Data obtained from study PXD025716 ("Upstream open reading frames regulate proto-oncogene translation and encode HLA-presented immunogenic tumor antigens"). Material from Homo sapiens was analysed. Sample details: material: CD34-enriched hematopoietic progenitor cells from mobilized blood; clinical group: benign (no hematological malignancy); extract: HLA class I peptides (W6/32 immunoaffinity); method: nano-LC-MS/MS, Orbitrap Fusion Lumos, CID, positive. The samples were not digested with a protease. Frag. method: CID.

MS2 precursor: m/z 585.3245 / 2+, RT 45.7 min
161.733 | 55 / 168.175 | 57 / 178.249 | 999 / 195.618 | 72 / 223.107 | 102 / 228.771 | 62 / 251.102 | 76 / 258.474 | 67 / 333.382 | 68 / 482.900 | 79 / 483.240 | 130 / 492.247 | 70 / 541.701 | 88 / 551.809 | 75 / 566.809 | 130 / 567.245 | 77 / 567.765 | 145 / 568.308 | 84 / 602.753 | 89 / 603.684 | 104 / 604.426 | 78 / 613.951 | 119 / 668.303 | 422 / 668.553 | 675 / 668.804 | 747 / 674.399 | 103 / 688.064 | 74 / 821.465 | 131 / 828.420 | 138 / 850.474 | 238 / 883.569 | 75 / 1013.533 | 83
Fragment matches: [(850.474, "y8"), (1013.533, "y9"), (674.399, "b6"), (821.465, "b7")]
What it could be:
1. RYAGLLFSSR | 90%
Modifications: none; Chemical formula: C53H84N16O14; Mass error: -0.7 ppm; Taxon: Homo sapiens; Neutral mass: 1168.634 Da; Order not shown by the fragments: A3-L6, S8-R10